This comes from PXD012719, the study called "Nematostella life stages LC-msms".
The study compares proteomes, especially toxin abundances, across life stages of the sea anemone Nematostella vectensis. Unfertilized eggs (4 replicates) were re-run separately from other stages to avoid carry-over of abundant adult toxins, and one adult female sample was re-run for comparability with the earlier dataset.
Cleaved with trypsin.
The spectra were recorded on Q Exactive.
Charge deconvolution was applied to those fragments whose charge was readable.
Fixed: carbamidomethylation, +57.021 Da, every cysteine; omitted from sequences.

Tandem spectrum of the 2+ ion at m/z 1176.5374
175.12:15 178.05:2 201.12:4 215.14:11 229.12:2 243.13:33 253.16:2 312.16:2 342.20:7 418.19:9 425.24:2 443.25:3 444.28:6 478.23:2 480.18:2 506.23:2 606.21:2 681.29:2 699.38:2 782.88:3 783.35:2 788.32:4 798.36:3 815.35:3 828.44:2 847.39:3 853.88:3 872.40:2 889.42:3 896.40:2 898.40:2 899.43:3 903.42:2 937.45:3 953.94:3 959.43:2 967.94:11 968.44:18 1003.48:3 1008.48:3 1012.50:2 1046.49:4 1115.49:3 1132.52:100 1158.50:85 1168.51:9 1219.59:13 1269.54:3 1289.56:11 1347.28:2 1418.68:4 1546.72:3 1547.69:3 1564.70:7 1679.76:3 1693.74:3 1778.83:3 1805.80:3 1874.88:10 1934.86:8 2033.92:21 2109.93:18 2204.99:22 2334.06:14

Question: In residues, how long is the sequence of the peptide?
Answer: It has 20 residues.

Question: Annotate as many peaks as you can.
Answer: a2 215.14, b2 243.13, b3 342.20, y4 418.19, b4-18 425.24, b4 443.25, y13^2 782.88, b7 788.32, b14^2 853.88, b15^2 903.42, b16-17^2 959.43, b16^2 967.94, b16^2 M+1 968.44, b17-18^2 1008.48, b9-17 1046.49, b10 1219.59, y11 1289.56, b13 1546.72, y13-17 1547.69, y13 1564.70, y14 1679.76, b15 1805.80, b16 1934.86, b17 2033.92, y18 2109.93, b19 2204.99

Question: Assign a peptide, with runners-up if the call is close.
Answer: LEVTDDDFKRPTECVEVGNE
Est. probability: 99%